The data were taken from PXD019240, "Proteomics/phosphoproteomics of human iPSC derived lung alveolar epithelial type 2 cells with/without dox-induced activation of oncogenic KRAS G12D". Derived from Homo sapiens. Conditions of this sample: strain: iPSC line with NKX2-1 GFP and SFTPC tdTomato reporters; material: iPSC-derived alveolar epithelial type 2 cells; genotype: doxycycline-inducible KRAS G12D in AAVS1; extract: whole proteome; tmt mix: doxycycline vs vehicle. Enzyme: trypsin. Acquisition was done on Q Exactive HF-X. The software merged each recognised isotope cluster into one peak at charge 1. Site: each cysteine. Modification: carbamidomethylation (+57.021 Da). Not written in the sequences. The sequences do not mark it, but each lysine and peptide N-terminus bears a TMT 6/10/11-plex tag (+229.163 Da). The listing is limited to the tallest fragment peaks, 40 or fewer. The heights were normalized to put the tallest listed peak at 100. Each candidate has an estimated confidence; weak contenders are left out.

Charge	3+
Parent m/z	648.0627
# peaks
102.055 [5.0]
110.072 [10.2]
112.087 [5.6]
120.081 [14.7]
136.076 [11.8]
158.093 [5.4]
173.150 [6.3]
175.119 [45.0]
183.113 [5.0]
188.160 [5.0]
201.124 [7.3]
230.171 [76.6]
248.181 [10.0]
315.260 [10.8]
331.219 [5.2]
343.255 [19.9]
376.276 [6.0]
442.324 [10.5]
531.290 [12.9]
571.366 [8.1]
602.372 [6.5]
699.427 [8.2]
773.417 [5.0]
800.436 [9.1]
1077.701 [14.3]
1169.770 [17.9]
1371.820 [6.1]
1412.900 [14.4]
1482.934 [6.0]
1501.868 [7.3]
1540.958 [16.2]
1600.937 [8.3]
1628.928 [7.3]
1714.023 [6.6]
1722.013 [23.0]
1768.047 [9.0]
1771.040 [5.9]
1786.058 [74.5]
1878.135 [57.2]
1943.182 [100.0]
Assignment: LVEQLKLEAGVER [0.99]
Chemical formula: C81[13C]8H154N20[15N]2O25 | Precursor mass error: -0.1 ppm | Cleavages seen: 8 of 12 | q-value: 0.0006 | Source protein: Guanine nucleotide-binding protein G(I)/G(S)/G(O) subunit gamma-10 (GNG10, P50151) | Location: 13-25 | Organism: Homo sapiens | Stretches of unproven order: L5-K6, L7-E8, G10-E12
Peak labels: immonium E at 102.055, immonium R-NH3 at 112.087, y1-NH3 at 158.093, y1 at 175.119, tag ion at 230.171, a1 at 315.260, b1 at 343.255, b2 at 442.324, y5 at 531.290, b3 at 571.366, b4 at 699.427, y7 at 773.417, b6 at 1169.770, y10 at 1371.820, b9 at 1482.934